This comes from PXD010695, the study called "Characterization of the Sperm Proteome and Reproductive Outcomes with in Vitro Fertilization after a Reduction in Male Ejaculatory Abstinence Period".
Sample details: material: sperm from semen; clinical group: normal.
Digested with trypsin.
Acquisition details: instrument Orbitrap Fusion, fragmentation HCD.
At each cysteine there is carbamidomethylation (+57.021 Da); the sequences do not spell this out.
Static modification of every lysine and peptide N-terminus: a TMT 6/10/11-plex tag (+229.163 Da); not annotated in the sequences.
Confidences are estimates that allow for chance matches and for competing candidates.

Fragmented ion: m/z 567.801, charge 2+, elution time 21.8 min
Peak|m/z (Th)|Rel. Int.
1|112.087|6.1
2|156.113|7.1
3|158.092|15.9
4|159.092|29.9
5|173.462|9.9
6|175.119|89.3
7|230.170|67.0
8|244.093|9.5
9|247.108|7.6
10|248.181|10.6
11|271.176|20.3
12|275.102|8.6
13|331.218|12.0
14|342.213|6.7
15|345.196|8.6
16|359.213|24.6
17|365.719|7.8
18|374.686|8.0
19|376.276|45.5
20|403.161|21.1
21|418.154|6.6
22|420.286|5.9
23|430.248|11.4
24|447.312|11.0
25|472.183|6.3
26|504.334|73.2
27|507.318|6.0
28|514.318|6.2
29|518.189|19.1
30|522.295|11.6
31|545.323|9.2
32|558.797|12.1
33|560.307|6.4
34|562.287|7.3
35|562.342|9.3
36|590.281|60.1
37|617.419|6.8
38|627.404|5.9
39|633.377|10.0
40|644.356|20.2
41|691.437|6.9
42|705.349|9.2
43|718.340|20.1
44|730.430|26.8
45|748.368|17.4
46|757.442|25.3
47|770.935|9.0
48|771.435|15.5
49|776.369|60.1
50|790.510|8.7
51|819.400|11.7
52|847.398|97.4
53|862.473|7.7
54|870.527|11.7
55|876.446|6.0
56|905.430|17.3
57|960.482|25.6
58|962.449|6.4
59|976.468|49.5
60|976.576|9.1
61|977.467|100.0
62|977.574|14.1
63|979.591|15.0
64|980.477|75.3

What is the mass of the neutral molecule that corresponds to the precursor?
Multiplying (m/z − 1.00728) by 2 gives a neutral mass of 1133.587 Da.

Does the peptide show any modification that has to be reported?
No, there is none to report.

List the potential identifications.
1. EACWALR	high

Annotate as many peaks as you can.
112.087 R-NH3 immonium, 158.092 y1-NH3, 159.092 W immonium, 175.119 y1, 230.170 whole tag, 271.176 y2-NH3, 331.218 a1, 342.213 y3-NH3, 359.213 b1, 418.154 int ACW, 430.248 b2, 545.323 y4, 558.797 p-H2O^2, 562.287 a3, 590.281 b3, 705.349 y5, 819.400 a5, 847.398 b5, 960.482 b6